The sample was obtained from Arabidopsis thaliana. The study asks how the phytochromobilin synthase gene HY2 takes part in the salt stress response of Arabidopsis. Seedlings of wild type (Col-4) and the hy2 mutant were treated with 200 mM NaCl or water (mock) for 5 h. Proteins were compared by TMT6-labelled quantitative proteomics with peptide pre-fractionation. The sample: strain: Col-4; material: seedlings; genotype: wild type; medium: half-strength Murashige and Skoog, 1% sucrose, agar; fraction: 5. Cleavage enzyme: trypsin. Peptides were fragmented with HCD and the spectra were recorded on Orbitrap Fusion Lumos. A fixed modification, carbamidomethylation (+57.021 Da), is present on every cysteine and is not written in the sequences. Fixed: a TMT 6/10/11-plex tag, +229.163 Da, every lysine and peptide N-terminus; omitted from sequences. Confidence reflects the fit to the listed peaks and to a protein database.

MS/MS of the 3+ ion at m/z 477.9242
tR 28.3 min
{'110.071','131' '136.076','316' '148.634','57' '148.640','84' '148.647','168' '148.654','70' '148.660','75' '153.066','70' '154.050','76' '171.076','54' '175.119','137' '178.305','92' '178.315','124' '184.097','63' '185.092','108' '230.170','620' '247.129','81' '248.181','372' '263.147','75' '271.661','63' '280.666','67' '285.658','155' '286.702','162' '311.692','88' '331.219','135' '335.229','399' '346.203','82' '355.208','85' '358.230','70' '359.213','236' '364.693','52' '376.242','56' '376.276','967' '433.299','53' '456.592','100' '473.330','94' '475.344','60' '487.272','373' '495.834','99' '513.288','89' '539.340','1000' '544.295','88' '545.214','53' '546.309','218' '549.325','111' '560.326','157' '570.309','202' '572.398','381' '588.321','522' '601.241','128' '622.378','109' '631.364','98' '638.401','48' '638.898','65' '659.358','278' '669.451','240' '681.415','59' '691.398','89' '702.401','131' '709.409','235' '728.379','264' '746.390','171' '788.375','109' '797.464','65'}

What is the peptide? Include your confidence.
{"EQTASM(+15.99)YK": "confident"}

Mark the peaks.
y1 = 376.276, y2 = 539.340, b1 = 359.213, b2 = 487.272, b3 = 588.321, b4 = 659.358, b5 = 746.390, y3-CH4SO = 622.378, y4-CH4SO = 709.409, b3-H2O = 570.309, b5-H2O = 728.379, a1 = 331.219, a3 = 560.326, a4 = 631.364, prec-CH4SO 3+ = 456.592, immonium Y = 136.076, intact tag = 230.170

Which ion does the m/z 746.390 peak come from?
Identity of m/z 746.390: b5 - the first 5 residues (EQTAS), charge 1+.

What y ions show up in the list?
y1 and y2.